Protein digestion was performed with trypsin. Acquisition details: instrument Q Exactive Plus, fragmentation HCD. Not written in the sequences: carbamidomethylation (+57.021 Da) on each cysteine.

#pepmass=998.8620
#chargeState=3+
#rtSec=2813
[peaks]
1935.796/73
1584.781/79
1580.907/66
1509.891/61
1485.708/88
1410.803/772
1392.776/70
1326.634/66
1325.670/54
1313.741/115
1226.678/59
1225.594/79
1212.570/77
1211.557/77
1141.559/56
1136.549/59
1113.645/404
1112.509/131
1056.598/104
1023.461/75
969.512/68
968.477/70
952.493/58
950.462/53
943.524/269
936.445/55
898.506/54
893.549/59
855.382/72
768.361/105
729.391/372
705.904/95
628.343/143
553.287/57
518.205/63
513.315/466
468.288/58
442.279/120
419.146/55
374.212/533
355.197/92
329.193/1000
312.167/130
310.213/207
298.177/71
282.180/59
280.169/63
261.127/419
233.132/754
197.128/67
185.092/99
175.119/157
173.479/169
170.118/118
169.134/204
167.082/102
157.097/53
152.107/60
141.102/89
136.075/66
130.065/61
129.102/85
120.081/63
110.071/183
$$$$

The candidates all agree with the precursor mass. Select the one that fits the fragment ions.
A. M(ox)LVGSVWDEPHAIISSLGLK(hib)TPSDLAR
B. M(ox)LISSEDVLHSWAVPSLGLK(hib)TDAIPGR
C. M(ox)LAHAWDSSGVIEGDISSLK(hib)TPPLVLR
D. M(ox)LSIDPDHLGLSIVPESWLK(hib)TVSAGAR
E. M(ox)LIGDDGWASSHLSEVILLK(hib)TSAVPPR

M(ox)LISSEDVLHSWAVPSLGLK(hib)TDAIPGR, choice B.

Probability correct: 90%
Ion assignments:
- 329.193: y3
- 1410.803: y13
- 233.132: a2
- 374.212: b3
- 513.315: y5
- 261.127: b2
- 729.391: y7
- 943.524: y8
- 310.213: b3-CH4SO
- 110.071: H immonium
- 175.119: y1
- 628.343: y6
- 312.167: y3-NH3
- 442.279: y4
- 1313.741: y12
- 1056.598: y9
- 167.082: PS-H2O internal
- 185.092: PS internal
- 705.904: y13(2+)
- 355.197: AVPS internal
- 1485.708: b13
- 1584.781: b14
- 298.177: PSL internal
- 1392.776: y13-H2O
- 197.128: b2-CH4SO
- 1580.907: y15
- 282.180: AIP internal
- 1141.559: b10
- 157.097: PS-CO internal